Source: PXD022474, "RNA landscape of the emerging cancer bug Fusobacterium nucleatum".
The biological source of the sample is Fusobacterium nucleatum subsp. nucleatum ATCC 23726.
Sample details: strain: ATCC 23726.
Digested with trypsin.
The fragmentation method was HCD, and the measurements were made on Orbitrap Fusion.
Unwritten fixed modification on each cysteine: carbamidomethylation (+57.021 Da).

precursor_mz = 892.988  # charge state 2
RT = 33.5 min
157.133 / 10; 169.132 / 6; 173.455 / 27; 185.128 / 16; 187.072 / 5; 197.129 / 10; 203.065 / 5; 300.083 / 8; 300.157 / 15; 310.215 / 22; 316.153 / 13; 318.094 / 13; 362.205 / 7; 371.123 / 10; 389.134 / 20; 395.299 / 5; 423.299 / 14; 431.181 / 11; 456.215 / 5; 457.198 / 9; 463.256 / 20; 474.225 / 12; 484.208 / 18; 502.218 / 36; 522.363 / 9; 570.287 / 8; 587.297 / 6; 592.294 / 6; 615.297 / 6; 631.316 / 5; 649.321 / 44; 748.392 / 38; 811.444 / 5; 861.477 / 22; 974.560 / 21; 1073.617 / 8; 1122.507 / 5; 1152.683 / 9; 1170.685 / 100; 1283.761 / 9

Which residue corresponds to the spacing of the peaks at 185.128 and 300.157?
The gap equals 115.029 and corresponds to aspartate (D), which has a residue mass of 115.027.

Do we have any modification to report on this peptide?
No reportable modification.

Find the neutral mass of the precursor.
Evaluating 2 × (m/z − 1.00728) gives 1783.961 Da.

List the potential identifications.
IADSDLPVLIVGETGTGK - 99%

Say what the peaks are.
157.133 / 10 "a2"; 169.132 / 6 "none"; 173.455 / 27 "none"; 185.128 / 16 "b2"; 187.072 / 5 "int. AD"; 197.129 / 10 "int. PV"; 203.065 / 5 "none"; 300.083 / 8 "int. DSD-H2O"; 300.157 / 15 "b3"; 310.215 / 22 "int. LPV"; 316.153 / 13 "int. SDL"; 318.094 / 13 "int. DSD"; 362.205 / 7 "y4"; 371.123 / 10 "none"; 389.134 / 20 "int. ADSD"; 395.299 / 5 "none"; 423.299 / 14 "int. LPVL"; 431.181 / 11 "int. DSDL"; 456.215 / 5 "none"; 457.198 / 9 "none"; 463.256 / 20 "y5"; 474.225 / 12 "a5"; 484.208 / 18 "b5-H2O"; 502.218 / 36 "b5"; 522.363 / 9 "none"; 570.287 / 8 "none"; 587.297 / 6 "none"; 592.294 / 6 "y6"; 615.297 / 6 "b6"; 631.316 / 5 "y7-H2O"; 649.321 / 44 "y7"; 748.392 / 38 "y8"; 811.444 / 5 "none"; 861.477 / 22 "y9"; 974.560 / 21 "y10"; 1073.617 / 8 "y11"; 1122.507 / 5 "none"; 1152.683 / 9 "y12-H2O"; 1170.685 / 100 "y12"; 1283.761 / 9 "y13"

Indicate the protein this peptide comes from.
Sigma-54 interaction domain protein (atoC, D5RBS7), residues 159 to 176.

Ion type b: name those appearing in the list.
b2, b3, b5 and b6.

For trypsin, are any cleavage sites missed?
Missed sites: 0.